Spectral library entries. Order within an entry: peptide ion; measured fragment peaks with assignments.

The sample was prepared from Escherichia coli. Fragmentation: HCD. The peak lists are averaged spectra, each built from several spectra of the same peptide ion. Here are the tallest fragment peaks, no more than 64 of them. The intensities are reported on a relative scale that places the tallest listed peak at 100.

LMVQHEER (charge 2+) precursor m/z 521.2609
MZ:124.112; I:7
MZ:129.103; I:6
MZ:130.087; I:4
MZ:130.097; I:2
MZ:136.076; I:17
MZ:147.113; I:5
MZ:169.134; I:100
MZ:175.119; I:29; ann:y(1)
MZ:197.128; I:2
MZ:203.121; I:18; ann:internal MV-CO
MZ:207.113; I:10
MZ:211.107; I:4
MZ:217.137; I:81; ann:a(2)
MZ:221.102; I:2
MZ:226.118; I:4
MZ:228.106; I:3
MZ:228.134; I:8; ann:internal VQ
MZ:231.117; I:5; ann:internal MV
MZ:235.107; I:7
MZ:245.132; I:52; ann:b(2)
MZ:248.114; I:4
MZ:249.098; I:8; ann:internal HE-H2O
MZ:252.109; I:4
MZ:267.108; I:6; ann:internal HE
MZ:285.635; I:13; ann:y(4)^2+
MZ:299.062; I:2
MZ:304.161; I:34; ann:y(2)
MZ:340.659; I:20; ann:y(5)-H2O^2+
MZ:341.153; I:22; ann:y(5)-NH3^2+
MZ:344.201; I:5; ann:b(3)
MZ:349.666; I:4; ann:y(5)^2+
MZ:359.175; I:3; ann:internal MVQ
MZ:365.194; I:5; ann:internal VQH
MZ:368.708; I:6
MZ:378.141; I:6
MZ:381.680; I:8
MZ:399.199; I:17; ann:y(6)^2+
MZ:415.197; I:3; ann:y(3)-H2O
MZ:433.204; I:19; ann:y(3)
MZ:464.720; I:16; ann:y(7)^2+
MZ:485.309; I:11
MZ:494.235; I:3; ann:internal VQHE
MZ:512.754; I:2
MZ:553.234; I:6; ann:y(4)-NH3
MZ:570.263; I:67; ann:y(4)
MZ:599.352; I:6
MZ:620.282; I:3
MZ:663.286; I:3
MZ:680.310; I:15; ann:y(5)-H2O
MZ:681.300; I:22; ann:y(5)-NH3
MZ:698.322; I:56; ann:y(5)
MZ:762.352; I:5
MZ:780.370; I:4; ann:y(6)-NH3
MZ:797.391; I:85; ann:y(6)
MZ:928.430; I:21; ann:y(7)
MZ:1003.509; I:1
Posterior probability: 0.99

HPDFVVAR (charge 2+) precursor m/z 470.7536
MZ:120.081; I:10; ann:immonium F
MZ:129.103; I:47
MZ:130.087; I:24
MZ:136.076; I:100
MZ:147.113; I:46
MZ:155.082; I:5
MZ:157.134; I:6
MZ:158.092; I:12; ann:y(1)-NH3
MZ:175.119; I:49; ann:y(1)
MZ:181.097; I:4
MZ:182.045; I:5
MZ:183.113; I:5
MZ:183.149; I:5
MZ:185.092; I:4
MZ:185.129; I:5
MZ:201.124; I:20
MZ:207.112; I:5
MZ:213.087; I:7
MZ:215.139; I:4
MZ:226.155; I:9
MZ:229.116; I:11
MZ:229.153; I:12
MZ:231.112; I:5
MZ:233.093; I:16
MZ:234.135; I:9
MZ:235.119; I:11; ann:b(2)
MZ:243.134; I:4
MZ:244.094; I:6
MZ:244.166; I:36
MZ:246.156; I:7; ann:y(2)
MZ:251.103; I:14
MZ:251.150; I:4
MZ:257.140; I:6
MZ:260.197; I:14
MZ:264.109; I:9
MZ:265.082; I:8
MZ:272.135; I:10
MZ:279.097; I:10
MZ:282.119; I:9
MZ:285.134; I:4
MZ:289.162; I:15
MZ:292.105; I:7
MZ:323.177; I:11
MZ:332.135; I:8; ann:b(3)-H2O
MZ:359.238; I:10
MZ:360.154; I:5
MZ:371.203; I:4
MZ:387.198; I:6
MZ:388.234; I:19
MZ:402.221; I:4; ann:y(7)^2+
MZ:453.244; I:4
MZ:454.305; I:6
MZ:461.751; I:10; ann:parent-H2O^2+
MZ:535.300; I:28
MZ:591.364; I:20; ann:y(5)
MZ:645.346; I:5
MZ:646.333; I:17
MZ:657.414; I:6
MZ:663.359; I:31
MZ:706.388; I:12; ann:y(6)
MZ:778.385; I:25
MZ:803.441; I:20; ann:y(7)
MZ:804.461; I:16
MZ:843.327; I:5
Posterior probability: 0.99

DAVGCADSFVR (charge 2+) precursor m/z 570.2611
MZ:84.045; I:7
MZ:84.081; I:15
MZ:86.097; I:67
MZ:88.040; I:5; ann:a(1)
MZ:101.071; I:4
MZ:102.055; I:4
MZ:104.053; I:3
MZ:110.072; I:34
MZ:112.087; I:5; ann:immonium R-NH3
MZ:120.081; I:23; ann:immonium F
MZ:129.102; I:19; ann:internal VG-CO
MZ:130.086; I:7
MZ:136.062; I:4
MZ:136.076; I:8
MZ:141.066; I:5
MZ:143.118; I:7; ann:internal AV-CO
MZ:147.113; I:10
MZ:157.097; I:9; ann:internal VG
MZ:158.092; I:3; ann:y(1)-NH3
MZ:159.076; I:39; ann:a(2)
MZ:159.092; I:3
MZ:159.113; I:6
MZ:166.061; I:4
MZ:171.112; I:3; ann:internal AV
MZ:175.119; I:35; ann:y(1)
MZ:185.165; I:11
MZ:187.071; I:61; ann:b(2)
MZ:199.180; I:11
MZ:201.123; I:5
MZ:213.159; I:4
MZ:227.175; I:3
MZ:240.134; I:4
MZ:241.118; I:5
MZ:249.052; I:5
MZ:251.149; I:4
MZ:252.063; I:14
MZ:258.144; I:5; ann:a(3)
MZ:261.127; I:3
MZ:274.187; I:3; ann:y(2)
MZ:285.135; I:11
MZ:303.211; I:5
MZ:345.224; I:5
MZ:399.183; I:9; ann:y(7)^2+
MZ:456.696; I:5
MZ:463.720; I:3
MZ:476.289; I:4
MZ:480.256; I:5
MZ:496.733; I:4
MZ:508.288; I:38; ann:y(4)
MZ:513.240; I:7
MZ:520.823; I:3
MZ:521.310; I:8
MZ:529.796; I:3
MZ:623.314; I:12; ann:y(5)
MZ:630.357; I:15
MZ:678.318; I:5
MZ:694.351; I:15; ann:y(6)
MZ:791.404; I:10
MZ:797.361; I:20; ann:y(7)
MZ:814.409; I:3
MZ:836.380; I:6
MZ:837.361; I:4; ann:y(8)-NH3
MZ:854.381; I:100; ann:y(8)
MZ:953.448; I:12; ann:y(9)
Posterior probability: 0.99

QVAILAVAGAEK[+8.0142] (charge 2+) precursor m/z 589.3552
MZ:90.095; I:60
MZ:91.054; I:13
MZ:101.071; I:27; ann:a(1)
MZ:102.055; I:35; ann:immonium E
MZ:110.071; I:100
MZ:112.076; I:9
MZ:115.087; I:16
MZ:120.081; I:40
MZ:129.102; I:15
MZ:136.075; I:52
MZ:137.103; I:13
MZ:137.116; I:76; ann:y(1)-H2O
MZ:138.091; I:20
MZ:140.070; I:44
MZ:143.118; I:21
MZ:155.081; I:10
MZ:155.117; I:20
MZ:155.127; I:22; ann:y(1)
MZ:157.133; I:23
MZ:158.081; I:10
MZ:159.076; I:8
MZ:167.092; I:25
MZ:167.103; I:10
MZ:182.128; I:64
MZ:183.112; I:73
MZ:185.092; I:15
MZ:185.164; I:8
MZ:187.071; I:11
MZ:187.144; I:31
MZ:194.128; I:11
MZ:195.076; I:10
MZ:197.128; I:15
MZ:199.180; I:8
MZ:200.102; I:11; ann:internal AGA
MZ:200.139; I:60; ann:a(2)
MZ:203.102; I:8
MZ:210.123; I:23; ann:b(2)-H2O
MZ:213.086; I:11
MZ:215.138; I:22
MZ:223.107; I:16
MZ:226.118; I:28
MZ:228.134; I:23; ann:b(2)
MZ:242.149; I:10; ann:internal AVA
MZ:266.158; I:21; ann:y(2)-H2O
MZ:281.160; I:33; ann:b(3)-H2O
MZ:282.144; I:12; ann:b(3)-NH3
MZ:284.169; I:13; ann:y(2)
MZ:339.202; I:11
MZ:355.206; I:11; ann:y(3)
MZ:367.233; I:12
MZ:369.249; I:12; ann:internal AILA
MZ:394.244; I:12; ann:b(4)-H2O
MZ:399.258; I:15
MZ:412.227; I:37; ann:y(4)
MZ:483.263; I:41; ann:y(5)
MZ:512.342; I:25
MZ:557.291; I:13
MZ:578.364; I:11; ann:b(6)-H2O
MZ:582.332; I:21; ann:y(6)
MZ:623.372; I:8
MZ:640.398; I:16
MZ:653.369; I:28; ann:y(7)
MZ:737.453; I:46
MZ:766.451; I:23; ann:y(8)
Posterior probability: 0.99